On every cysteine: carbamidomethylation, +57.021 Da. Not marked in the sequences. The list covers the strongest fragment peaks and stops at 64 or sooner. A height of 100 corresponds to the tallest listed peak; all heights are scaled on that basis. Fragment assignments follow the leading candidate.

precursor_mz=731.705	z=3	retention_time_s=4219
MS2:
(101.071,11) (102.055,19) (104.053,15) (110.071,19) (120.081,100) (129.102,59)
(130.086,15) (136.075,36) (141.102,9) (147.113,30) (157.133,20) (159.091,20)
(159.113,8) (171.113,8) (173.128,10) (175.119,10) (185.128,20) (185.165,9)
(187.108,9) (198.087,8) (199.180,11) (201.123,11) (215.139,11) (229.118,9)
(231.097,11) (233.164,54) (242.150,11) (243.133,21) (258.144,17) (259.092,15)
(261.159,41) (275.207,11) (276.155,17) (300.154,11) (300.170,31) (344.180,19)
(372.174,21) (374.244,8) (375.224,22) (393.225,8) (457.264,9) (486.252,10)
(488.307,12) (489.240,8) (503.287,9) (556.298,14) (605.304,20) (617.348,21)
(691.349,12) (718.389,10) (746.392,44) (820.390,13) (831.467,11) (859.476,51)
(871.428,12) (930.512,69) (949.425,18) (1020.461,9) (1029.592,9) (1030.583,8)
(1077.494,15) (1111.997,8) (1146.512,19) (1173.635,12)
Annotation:
147.113	y1+ +K
276.155	y2+ +E
375.224	y3+ +V
488.307	y4+ +L
617.348	y5+ +E
746.392	y6+ +E
859.476	y7+ +L
930.512	y8+ +A
1029.592	y9+ +V
1173.635	y11+ +GS
261.159	b2+ +FI
374.244	b3+ +I
503.287	b4+ +E
691.349	b6+ +GM
820.390	b7+ +E
949.425	b8+ +E
1020.461	b9+ +A
1077.494	b10+ +G
129.102	y1-H2O+
130.086	y1-NH3+
258.144	y2-H2O+
300.170	y5-H2O++
1146.512	b11-H2O+
233.164	a2+
157.133	AL-CO internal
159.113	SV-CO internal
171.113	VA internal
185.128	AL internal
187.108	SV internal
201.123	VE-CO internal
215.139	IE-CO internal
229.118	VE internal
231.097	EE-CO internal
243.133	IE internal
259.092	EE internal
300.154	IEG internal
372.174	LEE internal
102.055	Imm-E
104.053	Imm-M
120.081	Imm-F
Top candidate: FIIEGMEEAGSVALEELVEK
How sure: almost certain, 99%
PTMs: none
Calculated mass: 2192.0923 Da
Bond coverage: 17 of 19
Protein: Beta-Ala-His dipeptidase (CNDP1, Q96KN2)
Organism: Homo sapiens
Order not fixed by the main ion series: F1-I2, G5-M6

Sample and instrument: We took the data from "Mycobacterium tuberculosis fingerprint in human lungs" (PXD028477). The study covers Homo sapiens and Mycobacterium tuberculosis H37Rv. Sample details: material: exhaled breath condensate; extract: total protein, trypsin digest. Protein digestion was performed with trypsin. MS instrument: Q Exactive HF-X.